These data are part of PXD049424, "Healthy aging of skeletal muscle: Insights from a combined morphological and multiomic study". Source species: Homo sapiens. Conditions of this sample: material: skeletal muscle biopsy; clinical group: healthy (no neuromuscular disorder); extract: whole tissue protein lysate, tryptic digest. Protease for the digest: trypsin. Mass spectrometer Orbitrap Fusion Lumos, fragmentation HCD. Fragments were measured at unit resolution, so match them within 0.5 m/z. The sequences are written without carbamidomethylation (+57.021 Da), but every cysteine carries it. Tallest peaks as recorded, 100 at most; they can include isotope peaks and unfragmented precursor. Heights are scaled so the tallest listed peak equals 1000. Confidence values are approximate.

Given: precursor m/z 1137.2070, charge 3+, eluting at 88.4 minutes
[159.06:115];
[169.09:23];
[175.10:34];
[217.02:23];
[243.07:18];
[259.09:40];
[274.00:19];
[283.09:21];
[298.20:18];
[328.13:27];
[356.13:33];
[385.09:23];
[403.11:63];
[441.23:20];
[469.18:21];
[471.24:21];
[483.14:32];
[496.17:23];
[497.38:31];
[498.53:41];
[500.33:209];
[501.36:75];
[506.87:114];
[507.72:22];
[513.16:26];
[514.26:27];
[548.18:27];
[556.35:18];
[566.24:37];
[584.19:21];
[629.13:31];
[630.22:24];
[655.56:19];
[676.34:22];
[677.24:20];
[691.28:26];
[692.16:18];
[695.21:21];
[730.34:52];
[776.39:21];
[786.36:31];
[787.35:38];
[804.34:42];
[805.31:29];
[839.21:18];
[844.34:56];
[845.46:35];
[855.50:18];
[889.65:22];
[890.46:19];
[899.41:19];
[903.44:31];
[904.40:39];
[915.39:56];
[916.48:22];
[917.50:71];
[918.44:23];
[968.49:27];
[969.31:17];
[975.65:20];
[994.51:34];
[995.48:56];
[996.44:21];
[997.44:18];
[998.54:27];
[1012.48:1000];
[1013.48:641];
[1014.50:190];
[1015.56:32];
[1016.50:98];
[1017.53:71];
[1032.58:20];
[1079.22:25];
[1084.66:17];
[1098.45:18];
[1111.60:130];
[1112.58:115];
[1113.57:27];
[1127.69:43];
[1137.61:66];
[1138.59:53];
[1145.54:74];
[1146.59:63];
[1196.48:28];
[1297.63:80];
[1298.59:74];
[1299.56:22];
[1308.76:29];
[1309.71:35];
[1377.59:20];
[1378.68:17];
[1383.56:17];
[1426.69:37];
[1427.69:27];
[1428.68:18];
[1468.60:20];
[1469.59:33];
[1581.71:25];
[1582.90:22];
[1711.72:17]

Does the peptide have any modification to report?
The answer is no.

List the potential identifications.
IGAGGIDGYLVEYCLEGSEEWVPANTEPVER, secure

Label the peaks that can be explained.
1012.48 → y9
1013.48 → y9+i
500.33 → y4
1111.60 → y10
159.06 → Imm-W
1112.58 → y10+i
506.87 → y9^2
1016.50 → b11
1297.63 → y11
501.36 → y4+i
1145.54 → b12
1298.59 → y11+i
917.50 → b10
1017.53 → b11+i
403.11 → y3
1146.59 → b12+i
995.48 → y9-NH3
915.39 → y8
844.34 → y7
730.34 → y6
804.34 → b9
1426.69 → y12
566.24 → b7-H2O
845.46 → y7+i
994.51 → y9-H2O
175.10 → y1
356.13 → b5
786.36 → b9-H2O
1308.76 → b13
1427.69 → y12+i
998.54 → b11-H2O
328.13 → a5
1581.71 → b15
918.44 → b10+i
916.48 → y8+i
1582.90 → b15+i
584.19 → b7
469.18 → b6
996.44 → y9-NH3+i
776.39 → a9
441.23 → a6
1468.60 → b14

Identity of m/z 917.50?
The signal at m/z 917.50 is annotated b10: the first 10 residues (IGAGGIDGYL), charge 1+.

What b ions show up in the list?
b5, b6, b7, b9, b10, b11, b12, b13, b14 and b15.

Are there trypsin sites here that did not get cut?
No missed sites.